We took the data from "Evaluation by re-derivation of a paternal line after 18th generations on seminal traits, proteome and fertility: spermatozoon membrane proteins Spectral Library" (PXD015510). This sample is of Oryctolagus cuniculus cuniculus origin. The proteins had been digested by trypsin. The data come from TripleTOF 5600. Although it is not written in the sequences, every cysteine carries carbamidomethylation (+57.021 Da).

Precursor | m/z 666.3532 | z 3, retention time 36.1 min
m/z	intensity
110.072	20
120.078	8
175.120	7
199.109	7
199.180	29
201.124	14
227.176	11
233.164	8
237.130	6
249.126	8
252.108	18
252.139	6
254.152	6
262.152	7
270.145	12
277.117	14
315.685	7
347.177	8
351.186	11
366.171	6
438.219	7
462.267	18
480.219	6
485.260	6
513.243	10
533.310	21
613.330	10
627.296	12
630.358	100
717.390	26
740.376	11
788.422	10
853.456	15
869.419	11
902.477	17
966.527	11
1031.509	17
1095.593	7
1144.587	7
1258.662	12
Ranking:
#1 LLFEVHNIENASPATVSR [0.99]
Formula: C88H141N25O28; Mass error: -0.0 ppm; Cleavages seen: 12 of 17; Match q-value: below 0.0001; Protein match: Dynein axonemal heavy chain 8 (DNAH8, G1T585); Observed mass: 1996.038 Da
Annotation: y1 = 175.12, y2 = 262.15, y4 = 462.27, y5 = 533.31, y6 = 630.36, y6++ = 315.69, y7 = 717.39, y8 = 788.42, y9 = 902.48, y10 = 1031.51, y11 = 1144.59, y12 = 1258.66, b2 = 227.18, b7 = 853.46, b8 = 966.53, b9 = 1095.59, y6-NH3 = 613.33, a2 = 199.18, internal-TV = 201.12, internal-HN = 252.11, internal-PAT = 270.15, internal-FE = 277.12, internal-EVHN = 480.22, internal-FEVH = 513.24, immonium H = 110.07, immonium F = 120.08